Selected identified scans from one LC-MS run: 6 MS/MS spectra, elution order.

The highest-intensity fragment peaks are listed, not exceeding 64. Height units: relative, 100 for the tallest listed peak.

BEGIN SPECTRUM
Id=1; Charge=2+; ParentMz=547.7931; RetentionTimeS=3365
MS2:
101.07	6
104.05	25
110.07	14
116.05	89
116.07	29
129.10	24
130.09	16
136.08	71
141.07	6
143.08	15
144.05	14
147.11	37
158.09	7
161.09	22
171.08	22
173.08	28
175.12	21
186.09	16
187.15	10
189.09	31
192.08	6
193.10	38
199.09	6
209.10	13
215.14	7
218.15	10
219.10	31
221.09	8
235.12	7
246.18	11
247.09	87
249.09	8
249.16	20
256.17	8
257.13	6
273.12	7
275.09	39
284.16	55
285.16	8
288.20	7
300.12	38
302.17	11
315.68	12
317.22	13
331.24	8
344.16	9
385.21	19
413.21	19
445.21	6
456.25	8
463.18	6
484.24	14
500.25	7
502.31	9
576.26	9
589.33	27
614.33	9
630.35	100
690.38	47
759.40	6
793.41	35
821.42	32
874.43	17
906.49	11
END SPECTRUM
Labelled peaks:
147.11 y1
218.15 y2
331.24 y3
630.35 y6
315.68 y6^2+
793.41 y7
906.49 y8
189.09 b2
302.17 b3
129.10 y1-18
130.09 y1-17
171.08 b2-18
284.16 b3-18
161.09 a2
300.12 int(PSD)
413.21 int(PSDI)
463.18 int(YPSD)
484.24 int(PSDIA)
136.08 immonium Y
Matches:
* STLYPSDIAK [confident]
Modifications: none | Elemental formula: C49H79N11O17 | Precursor error: +5.6 ppm

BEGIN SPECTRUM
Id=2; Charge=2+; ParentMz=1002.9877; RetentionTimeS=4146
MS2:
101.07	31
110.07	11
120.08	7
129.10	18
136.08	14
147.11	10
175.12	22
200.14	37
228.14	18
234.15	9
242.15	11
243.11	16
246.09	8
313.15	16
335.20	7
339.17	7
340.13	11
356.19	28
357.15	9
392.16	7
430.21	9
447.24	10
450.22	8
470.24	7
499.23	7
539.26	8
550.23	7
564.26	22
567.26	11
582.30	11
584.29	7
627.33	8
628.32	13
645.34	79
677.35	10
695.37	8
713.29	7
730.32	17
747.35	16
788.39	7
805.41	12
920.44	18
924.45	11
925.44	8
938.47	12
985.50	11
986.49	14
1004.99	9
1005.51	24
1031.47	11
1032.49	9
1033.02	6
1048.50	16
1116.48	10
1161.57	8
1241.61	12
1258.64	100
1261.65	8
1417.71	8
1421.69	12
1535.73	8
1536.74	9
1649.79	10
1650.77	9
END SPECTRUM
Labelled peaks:
147.11 y1
234.15 y2
335.20 y3
450.22 y4
564.26 y5
677.35 y6
805.41 y7
920.44 y8
1048.50 y9
1161.57 y10
1258.64 y11
1421.69 y12
1535.73 y13
1649.79 y14
228.14 b2
356.19 b3
470.24 b4
584.29 b5
747.35 b6
129.10 y1-18
788.39 y7-17
1031.47 y9-17
1241.61 y11-17
339.17 b3-17
567.26 b5-17
730.32 b6-17
200.14 a2
242.15 int(LQ)
243.11 int(QN)
357.15 int(QNN)
392.16 int(NNY)
695.37 int(PIQDQI)
101.07 immonium Q
136.08 immonium Y
1536.74 y13 13C
Matches:
* NLQNNYPIQDQINDTSK [confident]
Modifications: none | Elemental formula: C84H133N25O32 | Precursor error: +3.0 ppm

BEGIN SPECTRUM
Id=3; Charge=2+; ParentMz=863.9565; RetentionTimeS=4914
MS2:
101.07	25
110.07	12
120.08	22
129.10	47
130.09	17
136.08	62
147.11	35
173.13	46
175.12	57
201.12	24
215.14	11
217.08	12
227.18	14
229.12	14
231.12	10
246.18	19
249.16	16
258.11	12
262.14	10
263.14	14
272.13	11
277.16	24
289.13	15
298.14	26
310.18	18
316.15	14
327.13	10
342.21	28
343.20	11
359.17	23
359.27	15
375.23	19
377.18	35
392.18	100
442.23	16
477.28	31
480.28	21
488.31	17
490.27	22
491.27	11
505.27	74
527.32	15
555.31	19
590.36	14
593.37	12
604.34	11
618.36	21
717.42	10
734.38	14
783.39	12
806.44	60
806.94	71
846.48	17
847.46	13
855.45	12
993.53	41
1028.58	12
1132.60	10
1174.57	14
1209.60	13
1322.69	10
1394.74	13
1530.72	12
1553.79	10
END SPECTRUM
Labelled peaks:
175.12 y1
993.53 y8
806.44 y13^2+
217.08 b2
316.15 b3
734.38 b6
1209.60 b10
1322.69 b11
289.13 y2-17
1132.60 y9-17
1394.74 y11-17
298.14 b3-18
855.45 parent-17^2+
101.07 immonium Q
136.08 immonium Y
806.94 y13^2+ 13C
Matches:
* DTVYVRPQSYIVMR [confident]
Modifications: none | Elemental formula: C77H123N21O22S | Precursor error: +6.5 ppm

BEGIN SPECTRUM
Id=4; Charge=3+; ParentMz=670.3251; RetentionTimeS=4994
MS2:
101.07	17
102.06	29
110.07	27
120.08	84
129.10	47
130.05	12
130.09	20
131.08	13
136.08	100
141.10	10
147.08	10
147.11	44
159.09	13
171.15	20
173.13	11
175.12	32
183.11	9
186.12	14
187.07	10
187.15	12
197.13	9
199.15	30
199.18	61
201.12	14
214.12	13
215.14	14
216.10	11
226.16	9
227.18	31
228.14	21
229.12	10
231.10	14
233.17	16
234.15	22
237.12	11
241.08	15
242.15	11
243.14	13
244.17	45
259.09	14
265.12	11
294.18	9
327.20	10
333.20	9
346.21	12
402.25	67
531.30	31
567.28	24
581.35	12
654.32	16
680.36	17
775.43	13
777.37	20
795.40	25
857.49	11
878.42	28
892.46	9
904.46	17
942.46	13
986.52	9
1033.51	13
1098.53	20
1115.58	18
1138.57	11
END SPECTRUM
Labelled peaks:
147.11 y1
234.15 y2
775.43 y7
904.46 y8
1033.51 y9
228.14 b2
129.10 y1-18
130.09 y1-17
101.07 immonium Q
102.06 immonium E
136.08 immonium Y
Matches:
* INANTQNGYEEADELISK [probable]
Modifications: none | Elemental formula: C84H133N23O34 | Precursor error: +7.4 ppm

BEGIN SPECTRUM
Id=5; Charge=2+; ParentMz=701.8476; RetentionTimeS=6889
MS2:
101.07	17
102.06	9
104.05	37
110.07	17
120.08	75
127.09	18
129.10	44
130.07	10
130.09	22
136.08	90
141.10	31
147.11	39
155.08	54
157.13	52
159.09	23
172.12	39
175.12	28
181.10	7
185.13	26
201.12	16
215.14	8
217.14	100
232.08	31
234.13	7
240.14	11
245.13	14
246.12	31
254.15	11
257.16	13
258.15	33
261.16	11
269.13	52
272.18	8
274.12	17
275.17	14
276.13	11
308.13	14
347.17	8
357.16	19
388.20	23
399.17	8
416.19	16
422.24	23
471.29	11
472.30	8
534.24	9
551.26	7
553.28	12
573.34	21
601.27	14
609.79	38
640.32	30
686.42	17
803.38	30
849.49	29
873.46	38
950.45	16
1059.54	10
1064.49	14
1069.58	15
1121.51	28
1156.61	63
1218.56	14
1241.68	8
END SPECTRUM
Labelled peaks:
147.11 y1
275.17 y2
422.24 y3
553.28 y4
640.32 y5
803.38 y6
950.45 y7
1064.49 y8
1121.51 y9
1218.56 y10
609.79 y10^2+
185.13 b2
129.10 y1-18
130.09 y1-17
257.16 y2-18
258.15 y2-17
601.27 y10-17^2+
157.13 a2
269.13 int(PGN)
416.19 int(PGNF)
101.07 immonium Q
104.05 immonium M
120.08 immonium F
136.08 immonium Y
Matches:
* LAPGNFYSMFQK [confident]
Modifications: none | Elemental formula: C66H95N15O17S | Precursor error: +3.9 ppm
Likely co-fragmented peptide: MISGYYLGEVLR (2+), giving y1 175.12, b2 245.13, y5 573.34, y6 686.42, y7 849.49, y9 1069.58, y10 1156.61

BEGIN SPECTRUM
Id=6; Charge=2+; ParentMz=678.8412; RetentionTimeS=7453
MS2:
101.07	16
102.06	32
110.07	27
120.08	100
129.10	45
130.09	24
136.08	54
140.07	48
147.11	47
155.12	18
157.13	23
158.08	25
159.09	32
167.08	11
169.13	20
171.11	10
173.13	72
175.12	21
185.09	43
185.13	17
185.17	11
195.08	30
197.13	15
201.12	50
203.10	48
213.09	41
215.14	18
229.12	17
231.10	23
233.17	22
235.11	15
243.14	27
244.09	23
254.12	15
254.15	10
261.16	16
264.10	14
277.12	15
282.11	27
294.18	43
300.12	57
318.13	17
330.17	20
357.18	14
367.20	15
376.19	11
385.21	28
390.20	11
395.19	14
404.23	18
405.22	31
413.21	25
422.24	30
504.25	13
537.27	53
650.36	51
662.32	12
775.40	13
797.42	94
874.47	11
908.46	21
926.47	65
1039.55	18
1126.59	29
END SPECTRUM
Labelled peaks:
147.11 y1
294.18 y2
422.24 y3
537.27 y4
650.36 y5
797.42 y6
926.47 y7
1039.55 y8
1126.59 y9
231.10 b2
318.13 b3
129.10 y1-18
130.09 y1-17
404.23 y3-18
405.22 y3-17
908.46 y7-18
213.09 b2-18
300.12 b3-18
413.21 b4-18
102.06 a1
203.10 a2
173.13 int(SL-28)
201.12 int(SL)
215.14 int(LE-28)
229.12 int(LD)
233.17 int(FL-28)
243.14 int(LE)
244.09 int(DQ)
261.16 int(FL)
277.12 int(EF)
330.17 int(SLE)
357.18 int(LDQ)
376.19 int(FLD)
390.20 int(LEF)
504.25 int(FLDQ)
101.07 immonium Q
120.08 immonium F
Matches:
* ETSLEFLDQFK [confident]
Modifications: none | Elemental formula: C62H93N13O21 | Precursor error: +5.1 ppm

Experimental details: The sample material stems from Candida albicans. The study examines how loss of the main mitochondrial RNA-degrading complex (mtEXO) changes the mitochondrial proteome of Candida albicans. Proteins from mitochondria isolated from mutant and control strains were compared by LC-MS/MS. Recorded for this sample: material: isolated mitochondria; extract: FASP trypsin digest. The digest was prepared with trypsin. Instrument and fragmentation method: LTQ Orbitrap Elite, HCD.